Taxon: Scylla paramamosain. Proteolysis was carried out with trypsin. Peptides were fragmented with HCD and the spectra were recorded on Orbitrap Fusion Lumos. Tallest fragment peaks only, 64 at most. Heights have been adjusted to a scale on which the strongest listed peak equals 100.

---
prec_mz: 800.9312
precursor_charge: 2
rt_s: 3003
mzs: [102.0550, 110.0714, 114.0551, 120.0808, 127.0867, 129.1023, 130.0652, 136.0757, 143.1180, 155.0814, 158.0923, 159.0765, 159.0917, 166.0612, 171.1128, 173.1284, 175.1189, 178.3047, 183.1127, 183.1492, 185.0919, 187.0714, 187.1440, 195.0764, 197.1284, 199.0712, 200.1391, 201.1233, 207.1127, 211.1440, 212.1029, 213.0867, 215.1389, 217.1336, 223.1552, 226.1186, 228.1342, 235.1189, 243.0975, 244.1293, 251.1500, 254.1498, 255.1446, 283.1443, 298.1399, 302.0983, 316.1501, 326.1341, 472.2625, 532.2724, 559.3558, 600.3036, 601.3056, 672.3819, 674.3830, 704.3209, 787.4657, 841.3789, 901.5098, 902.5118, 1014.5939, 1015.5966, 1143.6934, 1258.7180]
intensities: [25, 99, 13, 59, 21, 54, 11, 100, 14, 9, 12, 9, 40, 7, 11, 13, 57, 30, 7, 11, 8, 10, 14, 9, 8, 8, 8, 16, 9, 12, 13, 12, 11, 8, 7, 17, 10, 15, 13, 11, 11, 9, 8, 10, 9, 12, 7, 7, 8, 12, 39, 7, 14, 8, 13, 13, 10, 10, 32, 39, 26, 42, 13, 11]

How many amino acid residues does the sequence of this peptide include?
14 amino acid residues.

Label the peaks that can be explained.
102.0550 -> E immonium | 114.0551 -> b1 | 158.0923 -> y1-17 | 175.1189 -> y1 | 243.0975 -> b2 | 316.1501 -> a3 | 326.1341 -> b3-18 | 559.3558 -> y5 | 674.3830 -> y6 | 787.4657 -> y7 | 901.5098 -> y8 | 1014.5939 -> y9

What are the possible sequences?
1. (+42.01)-AETDKLNIDSIIAR - 99%